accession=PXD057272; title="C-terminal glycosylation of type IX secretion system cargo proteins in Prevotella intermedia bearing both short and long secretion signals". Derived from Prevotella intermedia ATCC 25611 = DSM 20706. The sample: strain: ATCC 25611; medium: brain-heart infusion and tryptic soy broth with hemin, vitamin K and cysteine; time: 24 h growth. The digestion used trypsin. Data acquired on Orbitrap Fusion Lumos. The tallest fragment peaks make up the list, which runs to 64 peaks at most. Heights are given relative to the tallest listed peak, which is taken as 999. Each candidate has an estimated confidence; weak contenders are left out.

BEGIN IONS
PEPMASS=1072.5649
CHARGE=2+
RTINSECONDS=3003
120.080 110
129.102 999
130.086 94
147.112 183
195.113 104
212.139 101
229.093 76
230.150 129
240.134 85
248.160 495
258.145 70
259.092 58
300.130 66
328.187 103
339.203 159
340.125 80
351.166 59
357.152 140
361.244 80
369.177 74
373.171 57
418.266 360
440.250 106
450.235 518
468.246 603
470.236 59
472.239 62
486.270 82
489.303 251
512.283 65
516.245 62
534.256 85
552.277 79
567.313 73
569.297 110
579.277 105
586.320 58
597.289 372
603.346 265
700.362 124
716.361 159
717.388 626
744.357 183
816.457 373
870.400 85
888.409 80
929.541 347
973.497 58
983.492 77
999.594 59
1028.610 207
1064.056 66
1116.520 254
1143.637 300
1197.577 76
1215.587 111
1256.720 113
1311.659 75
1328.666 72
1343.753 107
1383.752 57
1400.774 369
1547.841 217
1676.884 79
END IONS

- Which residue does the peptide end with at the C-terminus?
  Lysine (K)

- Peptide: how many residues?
  20 residues in total.

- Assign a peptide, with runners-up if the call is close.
  (-17.03)-QVKEEFGSIDVLVNNAGITK
How sure: 0.99

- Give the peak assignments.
  y1-H2O: 129.102
y7: 717.388
b4: 468.246
b4-H2O: 450.235
y2: 248.160
y8: 816.457
b5: 597.289
y14: 1400.774
y4: 418.266
y9: 929.541
y11: 1143.637
y6: 603.346
b10: 1116.520
y5: 489.303
y15: 1547.841
y10: 1028.610
y1: 147.112
b6: 744.357
b3: 339.203
a6: 716.361
int. NNAG: 357.152
y2-H2O: 230.150
y7-NH3: 700.362
y12: 1256.720
b11: 1215.587
imm(F): 120.080
y13: 1343.753
a4: 440.250
b5-H2O: 579.277
int. IDV: 328.187
y1-NH3: 130.086
int. KE-H2O: 240.134
int. KEEF: 534.256
b8-H2O: 870.400
b8: 888.409
y3: 361.244
y16: 1676.884
int. NN: 229.093
b11-H2O: 1197.577
b12: 1328.666
int. KE: 258.145
precursor-NH3 2+: 1064.056
int. NNA: 300.130
y6-NH3: 586.320
int. EE: 259.092
y14-NH3: 1383.752
int. GSID: 373.171